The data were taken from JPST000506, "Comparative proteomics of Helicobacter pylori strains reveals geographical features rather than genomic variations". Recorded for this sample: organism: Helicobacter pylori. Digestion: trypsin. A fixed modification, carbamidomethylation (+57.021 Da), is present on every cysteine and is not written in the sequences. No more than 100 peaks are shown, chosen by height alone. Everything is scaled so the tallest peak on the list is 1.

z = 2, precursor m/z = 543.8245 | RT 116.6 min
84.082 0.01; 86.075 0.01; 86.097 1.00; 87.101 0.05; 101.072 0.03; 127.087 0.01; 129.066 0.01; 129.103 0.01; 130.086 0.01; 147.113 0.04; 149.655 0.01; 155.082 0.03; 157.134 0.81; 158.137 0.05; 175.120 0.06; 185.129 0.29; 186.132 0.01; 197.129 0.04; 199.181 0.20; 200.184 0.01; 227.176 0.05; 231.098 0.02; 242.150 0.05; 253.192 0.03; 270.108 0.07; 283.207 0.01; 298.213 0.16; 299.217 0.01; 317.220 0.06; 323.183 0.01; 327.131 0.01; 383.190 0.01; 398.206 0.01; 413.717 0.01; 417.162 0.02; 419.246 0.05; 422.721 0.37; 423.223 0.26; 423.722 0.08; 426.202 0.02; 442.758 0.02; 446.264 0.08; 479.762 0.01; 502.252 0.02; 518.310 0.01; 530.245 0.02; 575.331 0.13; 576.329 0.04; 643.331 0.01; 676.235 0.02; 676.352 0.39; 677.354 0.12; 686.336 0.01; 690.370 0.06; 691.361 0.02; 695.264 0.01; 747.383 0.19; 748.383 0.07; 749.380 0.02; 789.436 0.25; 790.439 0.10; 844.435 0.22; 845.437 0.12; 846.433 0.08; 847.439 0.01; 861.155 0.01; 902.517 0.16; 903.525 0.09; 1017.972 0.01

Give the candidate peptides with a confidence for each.
#1 AILITEEGIK 99%

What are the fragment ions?
84.082: imm K-NH3
86.097: imm L/I
87.101: imm L/I 13C
129.103: y(1)-H2O
130.086: y(1)-NH3
147.113: y(1)
157.134: a(2)
158.137: a(2) 13C
185.129: b(2)
186.132: b(2) 13C
199.181: internal IL-CO
200.184: internal IL-CO 13C
227.176: internal IL
231.098: internal TE
298.213: b(3)
299.217: b(3) 13C
317.220: y(3)
417.162: internal TEEG
442.758: y(8)-H2O 2+
446.264: y(4)
676.352: y(6)
677.354: y(6) 13C
789.436: y(7)
790.439: y(7) 13C
902.517: y(8)
903.525: y(8) 13C
Probably mixed in: GALPGDGVLMR, 2+, precursor 543.29. Ions: b(2) 129.066, y(1) 175.120, b(3) 242.150, y(3) 419.246, y(4) 518.310, y(5) 575.331, y(7) 747.383, y(8) 844.435